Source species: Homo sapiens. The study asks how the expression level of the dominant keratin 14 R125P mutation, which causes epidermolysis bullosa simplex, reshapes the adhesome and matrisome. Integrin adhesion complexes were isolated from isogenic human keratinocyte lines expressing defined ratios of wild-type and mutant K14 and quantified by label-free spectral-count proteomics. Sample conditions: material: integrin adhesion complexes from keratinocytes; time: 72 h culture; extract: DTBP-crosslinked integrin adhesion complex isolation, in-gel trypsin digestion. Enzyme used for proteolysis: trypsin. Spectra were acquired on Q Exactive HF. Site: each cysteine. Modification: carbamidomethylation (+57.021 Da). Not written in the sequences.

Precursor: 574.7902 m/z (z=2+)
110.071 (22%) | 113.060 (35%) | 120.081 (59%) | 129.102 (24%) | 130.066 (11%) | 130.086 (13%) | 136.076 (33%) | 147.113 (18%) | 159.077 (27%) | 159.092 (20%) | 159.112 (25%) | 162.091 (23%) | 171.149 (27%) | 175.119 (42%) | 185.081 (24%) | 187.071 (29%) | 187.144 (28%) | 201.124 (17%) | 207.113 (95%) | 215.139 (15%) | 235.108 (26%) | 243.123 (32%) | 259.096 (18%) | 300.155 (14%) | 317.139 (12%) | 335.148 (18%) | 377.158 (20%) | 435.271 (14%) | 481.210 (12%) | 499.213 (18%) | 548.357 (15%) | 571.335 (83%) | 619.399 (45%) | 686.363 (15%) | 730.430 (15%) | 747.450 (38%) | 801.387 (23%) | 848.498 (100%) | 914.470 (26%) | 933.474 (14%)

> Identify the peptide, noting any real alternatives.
{"SFLDDPIWR": "99%"}

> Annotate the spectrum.
207.11 (a2+), 571.34 (y4+), 120.08 (F immonium), 175.12 (y1+), 235.11 (b2+), 914.47 (y7+), 801.39 (y6+), 159.09 (W immonium), 686.36 (y5+)